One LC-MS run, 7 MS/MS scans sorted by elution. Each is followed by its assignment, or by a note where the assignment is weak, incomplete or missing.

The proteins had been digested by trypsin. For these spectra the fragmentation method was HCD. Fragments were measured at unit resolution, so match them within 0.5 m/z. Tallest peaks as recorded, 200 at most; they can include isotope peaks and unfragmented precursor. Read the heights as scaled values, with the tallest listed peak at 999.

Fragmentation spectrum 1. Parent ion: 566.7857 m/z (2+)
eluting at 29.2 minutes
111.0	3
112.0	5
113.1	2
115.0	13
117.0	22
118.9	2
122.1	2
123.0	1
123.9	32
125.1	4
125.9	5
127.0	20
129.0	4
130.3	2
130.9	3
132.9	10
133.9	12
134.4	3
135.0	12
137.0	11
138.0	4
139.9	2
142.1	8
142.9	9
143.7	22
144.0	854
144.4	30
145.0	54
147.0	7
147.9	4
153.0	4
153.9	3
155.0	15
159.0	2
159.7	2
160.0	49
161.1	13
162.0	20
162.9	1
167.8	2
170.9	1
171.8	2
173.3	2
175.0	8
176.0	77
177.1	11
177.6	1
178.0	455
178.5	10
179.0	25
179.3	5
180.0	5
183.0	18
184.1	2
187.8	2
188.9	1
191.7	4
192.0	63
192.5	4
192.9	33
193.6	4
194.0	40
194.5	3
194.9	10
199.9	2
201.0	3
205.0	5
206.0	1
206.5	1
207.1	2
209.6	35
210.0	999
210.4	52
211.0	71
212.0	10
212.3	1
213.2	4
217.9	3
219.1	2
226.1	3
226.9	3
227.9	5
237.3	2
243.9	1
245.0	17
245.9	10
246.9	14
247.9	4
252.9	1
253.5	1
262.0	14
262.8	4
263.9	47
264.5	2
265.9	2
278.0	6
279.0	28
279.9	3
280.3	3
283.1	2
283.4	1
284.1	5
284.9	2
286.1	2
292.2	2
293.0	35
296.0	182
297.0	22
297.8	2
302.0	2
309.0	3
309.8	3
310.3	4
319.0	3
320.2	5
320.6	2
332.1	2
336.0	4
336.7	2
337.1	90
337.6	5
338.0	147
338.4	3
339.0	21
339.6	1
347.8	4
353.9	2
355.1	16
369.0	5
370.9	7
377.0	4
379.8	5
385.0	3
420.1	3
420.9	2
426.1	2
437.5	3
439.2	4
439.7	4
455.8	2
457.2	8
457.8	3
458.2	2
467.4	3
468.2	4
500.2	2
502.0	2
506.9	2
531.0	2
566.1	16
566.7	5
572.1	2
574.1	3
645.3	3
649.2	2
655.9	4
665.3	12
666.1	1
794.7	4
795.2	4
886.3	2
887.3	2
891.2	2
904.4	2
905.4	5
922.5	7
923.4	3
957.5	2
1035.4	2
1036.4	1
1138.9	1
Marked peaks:
338.0 y2+
194.0 b2-NH3+
First choice: PLQEPETYR 50%

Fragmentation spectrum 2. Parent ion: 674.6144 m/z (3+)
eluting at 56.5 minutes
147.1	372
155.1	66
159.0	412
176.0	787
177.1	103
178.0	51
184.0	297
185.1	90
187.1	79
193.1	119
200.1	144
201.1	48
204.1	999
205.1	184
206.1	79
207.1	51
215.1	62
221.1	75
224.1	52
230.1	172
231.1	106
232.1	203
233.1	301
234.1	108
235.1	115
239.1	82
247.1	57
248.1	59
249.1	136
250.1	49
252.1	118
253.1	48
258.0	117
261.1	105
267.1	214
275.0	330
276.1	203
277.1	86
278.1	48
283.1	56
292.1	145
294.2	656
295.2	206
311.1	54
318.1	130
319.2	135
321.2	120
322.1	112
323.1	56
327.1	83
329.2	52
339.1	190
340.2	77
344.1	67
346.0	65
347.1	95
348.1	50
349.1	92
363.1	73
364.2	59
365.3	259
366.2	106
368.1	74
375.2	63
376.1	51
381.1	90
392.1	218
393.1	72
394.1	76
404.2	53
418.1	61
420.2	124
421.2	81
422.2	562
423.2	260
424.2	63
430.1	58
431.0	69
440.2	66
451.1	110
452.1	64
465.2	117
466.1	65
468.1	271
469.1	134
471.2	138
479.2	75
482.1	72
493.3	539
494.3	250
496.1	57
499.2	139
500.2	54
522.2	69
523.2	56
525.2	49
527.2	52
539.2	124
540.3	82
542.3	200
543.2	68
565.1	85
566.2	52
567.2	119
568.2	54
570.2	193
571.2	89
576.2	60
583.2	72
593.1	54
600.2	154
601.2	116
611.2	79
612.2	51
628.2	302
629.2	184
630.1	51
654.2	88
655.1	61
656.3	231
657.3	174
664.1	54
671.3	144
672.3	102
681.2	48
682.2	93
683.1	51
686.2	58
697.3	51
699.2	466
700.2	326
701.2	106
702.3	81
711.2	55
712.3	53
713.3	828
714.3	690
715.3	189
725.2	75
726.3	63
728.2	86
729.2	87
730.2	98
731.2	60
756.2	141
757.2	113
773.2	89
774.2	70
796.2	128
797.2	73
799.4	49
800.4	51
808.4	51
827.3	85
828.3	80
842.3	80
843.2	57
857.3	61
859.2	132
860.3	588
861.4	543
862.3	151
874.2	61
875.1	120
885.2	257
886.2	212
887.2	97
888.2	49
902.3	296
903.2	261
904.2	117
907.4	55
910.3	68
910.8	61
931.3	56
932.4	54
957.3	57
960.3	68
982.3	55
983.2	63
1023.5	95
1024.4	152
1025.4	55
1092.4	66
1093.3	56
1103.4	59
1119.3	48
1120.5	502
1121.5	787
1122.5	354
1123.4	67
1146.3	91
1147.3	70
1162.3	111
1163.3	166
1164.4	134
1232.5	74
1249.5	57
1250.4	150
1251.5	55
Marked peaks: no ion series assigned
First choice: unassigned

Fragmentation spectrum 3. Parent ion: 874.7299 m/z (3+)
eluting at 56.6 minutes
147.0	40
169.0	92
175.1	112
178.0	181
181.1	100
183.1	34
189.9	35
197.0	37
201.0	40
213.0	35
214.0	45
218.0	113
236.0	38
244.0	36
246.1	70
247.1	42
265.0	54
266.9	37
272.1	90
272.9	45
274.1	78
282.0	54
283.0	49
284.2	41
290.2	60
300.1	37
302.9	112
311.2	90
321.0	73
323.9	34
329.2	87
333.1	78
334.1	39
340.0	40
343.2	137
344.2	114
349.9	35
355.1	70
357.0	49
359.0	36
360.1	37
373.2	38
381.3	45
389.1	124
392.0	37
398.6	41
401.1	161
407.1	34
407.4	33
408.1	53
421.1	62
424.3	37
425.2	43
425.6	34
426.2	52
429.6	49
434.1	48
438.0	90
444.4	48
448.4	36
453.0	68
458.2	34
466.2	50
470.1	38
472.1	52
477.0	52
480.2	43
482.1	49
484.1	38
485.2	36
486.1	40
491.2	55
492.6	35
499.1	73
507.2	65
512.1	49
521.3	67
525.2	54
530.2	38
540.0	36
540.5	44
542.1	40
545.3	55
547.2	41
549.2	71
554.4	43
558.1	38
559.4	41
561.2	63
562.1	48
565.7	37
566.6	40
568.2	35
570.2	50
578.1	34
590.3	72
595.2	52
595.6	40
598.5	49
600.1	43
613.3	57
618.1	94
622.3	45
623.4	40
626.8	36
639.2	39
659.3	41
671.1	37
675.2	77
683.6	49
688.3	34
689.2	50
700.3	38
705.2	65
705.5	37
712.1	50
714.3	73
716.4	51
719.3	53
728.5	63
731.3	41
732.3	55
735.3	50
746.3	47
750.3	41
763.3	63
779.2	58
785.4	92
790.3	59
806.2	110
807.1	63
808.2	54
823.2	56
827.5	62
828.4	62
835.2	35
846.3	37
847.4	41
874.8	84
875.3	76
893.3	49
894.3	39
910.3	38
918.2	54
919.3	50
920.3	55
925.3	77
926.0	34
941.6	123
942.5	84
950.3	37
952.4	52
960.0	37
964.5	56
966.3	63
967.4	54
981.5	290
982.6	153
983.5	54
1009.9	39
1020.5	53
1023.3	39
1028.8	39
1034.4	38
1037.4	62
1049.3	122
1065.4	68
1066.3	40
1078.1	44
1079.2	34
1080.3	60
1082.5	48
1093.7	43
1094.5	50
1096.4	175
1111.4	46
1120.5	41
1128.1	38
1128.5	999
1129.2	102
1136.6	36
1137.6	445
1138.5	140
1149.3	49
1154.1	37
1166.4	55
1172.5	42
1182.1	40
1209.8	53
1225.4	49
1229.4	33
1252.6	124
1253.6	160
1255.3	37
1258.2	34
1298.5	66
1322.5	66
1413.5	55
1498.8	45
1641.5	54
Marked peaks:
147.0 y1+
246.1 y2+
343.2 y3+
785.4 y7+
981.5 y9+
1096.4 y10+
590.3 b4+
705.2 b5+
806.2 b6+
966.3 b7+
1023.3 b8+
1413.5 b11+
1641.5 b13+
807.1 b6+ iso1
982.6 y9+ iso1
First choice: RC[Carbamidomethyl]C[Carbamidomethyl]LDTC[Carbamidomethyl]GTEC[Carbamidomethyl]LDPVNITNPVK 90%
Precursor mass error: -1.0 ppm

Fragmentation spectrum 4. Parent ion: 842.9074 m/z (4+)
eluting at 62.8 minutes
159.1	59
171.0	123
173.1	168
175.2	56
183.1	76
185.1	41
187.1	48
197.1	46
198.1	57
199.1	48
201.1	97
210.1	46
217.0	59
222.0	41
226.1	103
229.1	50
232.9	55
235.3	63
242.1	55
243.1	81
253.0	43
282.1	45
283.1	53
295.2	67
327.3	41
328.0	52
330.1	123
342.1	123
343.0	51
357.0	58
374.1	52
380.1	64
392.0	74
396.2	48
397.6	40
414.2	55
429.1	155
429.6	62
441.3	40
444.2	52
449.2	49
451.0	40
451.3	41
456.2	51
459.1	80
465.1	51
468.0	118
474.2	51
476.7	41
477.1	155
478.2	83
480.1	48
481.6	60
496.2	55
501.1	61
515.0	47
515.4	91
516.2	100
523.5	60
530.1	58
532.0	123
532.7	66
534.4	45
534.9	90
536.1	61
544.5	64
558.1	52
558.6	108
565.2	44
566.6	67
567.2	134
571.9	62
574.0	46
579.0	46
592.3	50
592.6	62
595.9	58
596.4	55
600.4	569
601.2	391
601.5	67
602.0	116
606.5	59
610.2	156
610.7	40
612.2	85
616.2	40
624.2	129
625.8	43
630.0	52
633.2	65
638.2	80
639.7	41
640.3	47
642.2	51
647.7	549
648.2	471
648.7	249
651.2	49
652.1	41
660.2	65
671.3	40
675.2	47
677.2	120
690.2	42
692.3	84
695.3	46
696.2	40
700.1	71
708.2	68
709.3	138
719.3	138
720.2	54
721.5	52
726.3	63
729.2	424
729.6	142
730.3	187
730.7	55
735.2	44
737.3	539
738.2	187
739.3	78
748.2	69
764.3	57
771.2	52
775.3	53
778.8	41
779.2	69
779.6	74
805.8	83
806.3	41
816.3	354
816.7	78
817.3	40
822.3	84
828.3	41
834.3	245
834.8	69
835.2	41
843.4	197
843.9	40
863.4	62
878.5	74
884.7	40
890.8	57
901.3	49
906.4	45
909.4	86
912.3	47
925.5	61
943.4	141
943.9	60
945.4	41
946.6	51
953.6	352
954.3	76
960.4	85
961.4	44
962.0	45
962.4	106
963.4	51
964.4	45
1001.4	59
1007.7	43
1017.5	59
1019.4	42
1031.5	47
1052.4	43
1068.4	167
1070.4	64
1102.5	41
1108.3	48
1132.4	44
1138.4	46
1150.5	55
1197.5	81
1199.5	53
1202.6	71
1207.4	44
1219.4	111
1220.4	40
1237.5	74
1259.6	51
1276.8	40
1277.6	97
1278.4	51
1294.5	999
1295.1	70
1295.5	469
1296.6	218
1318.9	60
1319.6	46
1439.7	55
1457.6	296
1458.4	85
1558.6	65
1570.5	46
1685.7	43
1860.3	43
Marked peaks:
600.4 y5+
729.2 y6+
816.3 y7+
953.6 y8+
477.1 y8++
1068.4 y9+
534.9 y9++
1197.5 y10+
1294.5 y11+
647.7 y11++
1457.6 y12+
1685.7 y14+
943.4 y16++
171.0 b2+
242.1 b3+
414.2 b5+
501.1 b6+
638.2 b7+
737.3 b8+
834.3 b9+
962.4 b10+
1150.5 b12+
1237.5 b13+
719.3 b8-H2O+
945.4 b10-NH3+
1219.4 b13-H2O+
1319.6 b14-NH3+
709.3 a8+
610.2 a7+ or b13-H2O++
1277.6 b24++ or y11-NH3+
738.2 b8+ iso1
963.4 b10+ iso1
1220.4 b13-H2O+ iso1
1458.4 y12+ iso1
First choice: LGAN[Deamidated]GSHVPQTSSVFSIEVYPEDHSEPQSLR 80%

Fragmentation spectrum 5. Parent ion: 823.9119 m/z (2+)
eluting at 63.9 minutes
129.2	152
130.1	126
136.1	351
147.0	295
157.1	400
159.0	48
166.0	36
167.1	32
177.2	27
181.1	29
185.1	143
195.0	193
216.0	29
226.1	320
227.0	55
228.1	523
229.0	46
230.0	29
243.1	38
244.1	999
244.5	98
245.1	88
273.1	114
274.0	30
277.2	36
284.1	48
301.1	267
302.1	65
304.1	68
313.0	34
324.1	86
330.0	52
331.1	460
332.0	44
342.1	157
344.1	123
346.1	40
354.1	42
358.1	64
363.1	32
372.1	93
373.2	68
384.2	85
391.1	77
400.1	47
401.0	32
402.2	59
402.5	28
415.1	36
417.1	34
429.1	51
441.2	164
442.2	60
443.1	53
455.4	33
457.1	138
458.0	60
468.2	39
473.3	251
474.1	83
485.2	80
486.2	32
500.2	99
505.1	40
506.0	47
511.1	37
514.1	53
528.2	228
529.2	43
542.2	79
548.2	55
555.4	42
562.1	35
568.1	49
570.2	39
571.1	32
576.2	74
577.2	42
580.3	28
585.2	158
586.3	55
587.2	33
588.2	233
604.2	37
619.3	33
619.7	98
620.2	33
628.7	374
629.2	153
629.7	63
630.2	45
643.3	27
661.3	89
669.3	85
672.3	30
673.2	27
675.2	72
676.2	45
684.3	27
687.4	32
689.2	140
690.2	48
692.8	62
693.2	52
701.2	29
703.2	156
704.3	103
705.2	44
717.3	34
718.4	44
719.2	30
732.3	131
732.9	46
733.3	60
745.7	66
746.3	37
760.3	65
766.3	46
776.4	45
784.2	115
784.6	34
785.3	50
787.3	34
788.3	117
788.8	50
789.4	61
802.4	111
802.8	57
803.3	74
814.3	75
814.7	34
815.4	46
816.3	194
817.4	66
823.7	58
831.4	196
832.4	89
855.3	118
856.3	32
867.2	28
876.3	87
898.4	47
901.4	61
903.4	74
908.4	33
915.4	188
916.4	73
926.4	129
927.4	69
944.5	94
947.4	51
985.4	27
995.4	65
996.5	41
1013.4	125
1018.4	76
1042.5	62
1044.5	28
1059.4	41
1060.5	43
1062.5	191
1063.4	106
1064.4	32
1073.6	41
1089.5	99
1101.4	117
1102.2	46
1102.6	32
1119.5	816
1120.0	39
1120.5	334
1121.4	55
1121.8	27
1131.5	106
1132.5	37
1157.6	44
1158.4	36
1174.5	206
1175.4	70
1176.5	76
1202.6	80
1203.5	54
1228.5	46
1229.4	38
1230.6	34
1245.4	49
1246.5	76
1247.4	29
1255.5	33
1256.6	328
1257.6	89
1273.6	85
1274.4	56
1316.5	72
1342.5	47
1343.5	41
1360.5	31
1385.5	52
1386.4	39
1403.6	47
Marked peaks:
147.0 y1+
244.1 y2+
331.1 y3+
402.2 y4+
473.3 y5+
588.2 y6+
703.2 y7+
816.3 y8+
915.4 y9+
1062.5 y10+
1119.5 y11+
1256.6 y12+
628.7 y12++
157.1 b1+
228.1 b2+
391.1 b3+
528.2 b4+
585.2 b5+
732.3 b6+
831.4 b7+
944.5 b8+
1059.4 b9+
1174.5 b10+
1316.5 b12+
1403.6 b13+
226.1 y2-H2O+
384.2 y4-H2O+
898.4 y9-NH3+
926.4 b8-H2O+
500.2 a4+
136.1 imm. Y
474.1 y5+ iso1
529.2 b4+ iso1
586.3 b5+ iso1
817.4 y8+ iso1
832.4 b7+ iso1
927.4 b8-H2O+ iso1
1063.4 y10+ iso1
1175.4 b10+ iso1
1257.6 y12+ iso1
First choice: [Carbamyl]-IAYHGFVLDDAASPK 90%
Precursor mass error: -0.5 ppm

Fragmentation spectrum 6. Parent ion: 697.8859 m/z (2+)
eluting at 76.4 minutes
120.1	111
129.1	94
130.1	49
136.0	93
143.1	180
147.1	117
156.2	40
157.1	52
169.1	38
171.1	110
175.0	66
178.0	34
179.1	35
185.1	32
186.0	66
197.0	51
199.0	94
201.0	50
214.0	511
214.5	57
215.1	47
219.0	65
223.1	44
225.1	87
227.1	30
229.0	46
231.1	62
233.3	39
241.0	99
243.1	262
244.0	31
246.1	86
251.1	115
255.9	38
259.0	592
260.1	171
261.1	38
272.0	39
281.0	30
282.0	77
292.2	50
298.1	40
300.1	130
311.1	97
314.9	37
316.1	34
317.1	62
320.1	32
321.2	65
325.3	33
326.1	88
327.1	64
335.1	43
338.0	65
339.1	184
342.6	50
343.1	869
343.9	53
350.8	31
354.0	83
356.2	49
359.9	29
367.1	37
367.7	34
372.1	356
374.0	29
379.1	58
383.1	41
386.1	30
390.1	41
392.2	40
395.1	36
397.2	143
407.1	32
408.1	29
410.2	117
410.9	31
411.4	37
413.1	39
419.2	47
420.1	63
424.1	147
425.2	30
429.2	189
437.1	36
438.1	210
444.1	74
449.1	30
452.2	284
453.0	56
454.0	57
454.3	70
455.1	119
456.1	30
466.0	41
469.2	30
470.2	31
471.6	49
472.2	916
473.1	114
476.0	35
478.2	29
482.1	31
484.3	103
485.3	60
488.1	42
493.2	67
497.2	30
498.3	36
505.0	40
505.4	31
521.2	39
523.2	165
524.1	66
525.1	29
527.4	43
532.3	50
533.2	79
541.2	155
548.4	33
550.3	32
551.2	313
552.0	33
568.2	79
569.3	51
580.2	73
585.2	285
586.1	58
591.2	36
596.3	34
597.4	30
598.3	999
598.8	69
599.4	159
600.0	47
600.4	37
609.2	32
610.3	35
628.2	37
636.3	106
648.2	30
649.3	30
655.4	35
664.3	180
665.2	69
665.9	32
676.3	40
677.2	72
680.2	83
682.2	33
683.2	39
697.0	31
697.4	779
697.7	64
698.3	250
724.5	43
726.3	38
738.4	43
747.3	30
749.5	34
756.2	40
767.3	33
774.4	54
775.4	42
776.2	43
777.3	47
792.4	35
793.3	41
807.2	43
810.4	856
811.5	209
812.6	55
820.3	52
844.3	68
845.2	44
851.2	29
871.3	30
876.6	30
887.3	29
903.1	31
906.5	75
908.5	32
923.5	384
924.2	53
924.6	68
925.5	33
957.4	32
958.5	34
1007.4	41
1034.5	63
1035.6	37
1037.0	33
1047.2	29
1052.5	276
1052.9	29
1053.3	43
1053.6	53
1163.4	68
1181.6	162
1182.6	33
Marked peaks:
147.1 y1+
260.1 y2+
397.2 y3+
484.3 y4+
541.2 y5+
598.3 y6+
300.1 y6++
810.4 y8+
923.5 y9+
1052.5 y10+
1181.6 y11+
214.0 b2+
343.1 b3+
472.2 b4+
585.2 b5+
129.1 y1-H2O+
243.1 y2-NH3+
523.2 y5-H2O+
580.2 y6-H2O+
792.4 y8-H2O+
1034.5 y10-H2O+
186.0 a2+
680.2 b6-H2O+ or y7-NH3+
473.1 b4+ iso1
524.1 y5-H2O+ iso1
586.1 b5+ iso1
811.5 y8+ iso1
1182.6 y11+ iso1
First choice: [Carbamyl]-GLEELLVGGSHLK 85%
Precursor mass error: +0.5 ppm

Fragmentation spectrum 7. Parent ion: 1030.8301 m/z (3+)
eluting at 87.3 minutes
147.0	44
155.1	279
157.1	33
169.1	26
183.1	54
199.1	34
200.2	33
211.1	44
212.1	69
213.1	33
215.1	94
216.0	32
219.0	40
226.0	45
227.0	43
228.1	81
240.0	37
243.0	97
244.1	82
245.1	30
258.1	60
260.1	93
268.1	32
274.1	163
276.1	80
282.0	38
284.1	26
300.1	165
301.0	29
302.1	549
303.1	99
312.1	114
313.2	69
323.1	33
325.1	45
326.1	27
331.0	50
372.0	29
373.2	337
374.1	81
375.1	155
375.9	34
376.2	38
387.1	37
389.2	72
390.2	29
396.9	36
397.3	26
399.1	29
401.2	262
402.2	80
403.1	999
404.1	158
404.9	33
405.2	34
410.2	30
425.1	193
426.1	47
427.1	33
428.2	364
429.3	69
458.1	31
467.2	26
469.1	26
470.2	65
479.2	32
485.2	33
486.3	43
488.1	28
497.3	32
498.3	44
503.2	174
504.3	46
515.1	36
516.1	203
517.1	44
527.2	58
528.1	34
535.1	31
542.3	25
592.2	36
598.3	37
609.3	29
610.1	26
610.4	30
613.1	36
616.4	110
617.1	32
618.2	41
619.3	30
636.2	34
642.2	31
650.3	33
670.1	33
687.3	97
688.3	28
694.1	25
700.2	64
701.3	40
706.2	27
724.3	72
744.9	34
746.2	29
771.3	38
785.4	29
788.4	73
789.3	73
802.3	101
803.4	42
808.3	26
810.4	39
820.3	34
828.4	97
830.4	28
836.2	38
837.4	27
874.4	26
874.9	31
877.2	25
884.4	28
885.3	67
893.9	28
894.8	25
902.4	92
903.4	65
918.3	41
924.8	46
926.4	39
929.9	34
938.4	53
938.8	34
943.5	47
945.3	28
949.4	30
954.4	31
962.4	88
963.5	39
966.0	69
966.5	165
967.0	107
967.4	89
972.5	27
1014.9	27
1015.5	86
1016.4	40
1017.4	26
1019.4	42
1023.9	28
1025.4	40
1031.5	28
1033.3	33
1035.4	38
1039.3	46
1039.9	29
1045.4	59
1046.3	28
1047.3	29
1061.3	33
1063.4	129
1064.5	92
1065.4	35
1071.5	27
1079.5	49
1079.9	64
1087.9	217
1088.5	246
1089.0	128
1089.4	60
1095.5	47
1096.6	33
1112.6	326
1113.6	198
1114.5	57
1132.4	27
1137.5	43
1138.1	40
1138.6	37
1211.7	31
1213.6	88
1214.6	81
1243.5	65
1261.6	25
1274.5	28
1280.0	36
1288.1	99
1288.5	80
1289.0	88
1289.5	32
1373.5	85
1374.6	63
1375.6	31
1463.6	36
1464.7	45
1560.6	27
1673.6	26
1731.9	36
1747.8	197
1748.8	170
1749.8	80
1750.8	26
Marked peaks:
147.0 y1+
276.1 y2+
389.2 y3+
503.2 y4+
616.4 y5+
687.3 y6+
788.4 y7+
902.4 y8+
1015.5 y9+
1112.6 y10+
1213.6 y11+
1373.5 y12+
1747.8 y15+
1088.5 y19++
1288.1 y23++
243.0 b2+
403.1 b3+
516.1 b4+
670.1 b6+
258.1 y2-H2O+
485.2 y4-H2O+
884.4 y8-H2O+
215.1 a2+
375.1 a3+
404.1 b3+ iso1
504.3 y4+ iso1
517.1 b4+ iso1
688.3 y6+ iso1
903.4 y8+ iso1
1016.4 y9+ iso1
1113.6 y10+ iso1
1214.6 y11+ iso1
1374.6 y12+ iso1
1748.8 y15+ iso1
First choice: C[Pyro-carbamidomethyl]VC[Carbamidomethyl]LPGFVPSDKPNYC[Carbamidomethyl]TPLNTALNLEK 75%